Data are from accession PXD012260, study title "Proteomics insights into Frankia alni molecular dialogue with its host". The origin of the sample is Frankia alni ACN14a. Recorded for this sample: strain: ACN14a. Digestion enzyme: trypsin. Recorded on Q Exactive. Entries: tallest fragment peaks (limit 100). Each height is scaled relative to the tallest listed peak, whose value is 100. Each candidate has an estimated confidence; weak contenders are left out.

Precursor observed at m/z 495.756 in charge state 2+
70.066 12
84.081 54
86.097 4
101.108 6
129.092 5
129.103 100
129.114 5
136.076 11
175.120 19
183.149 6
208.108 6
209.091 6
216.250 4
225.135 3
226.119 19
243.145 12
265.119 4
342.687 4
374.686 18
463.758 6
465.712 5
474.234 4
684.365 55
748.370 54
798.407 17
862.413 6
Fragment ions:
175.120 y1 +R
748.370 y6
374.686 y6(2+)
862.413 y7 +N
243.145 b2 +KN
474.234 y4-CH4SO
342.687 y6-CH4SO(2+)
225.135 b2-H2O
226.119 b2-NH3
101.108 a1
463.758 p-CH4SO(2+)
70.066 imm(P)
84.081 imm(K-NH3)
86.097 imm(L/I)
129.114 imm(R)
Best hit: KNPIM[Oxidation]SER - 0.90
Elemental formula: C40H71N13O14S; Theoretical neutral mass: 989.4964 Da; Explained intensity: 50%; Bonds covered: 3 of 7; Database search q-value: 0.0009; Source protein: Adenylosuccinate lyase (purB, Q0RB98); Protein positions: 271-278; Protein's organism: Frankia alni; Residues whose order the peaks leave open: P3-E7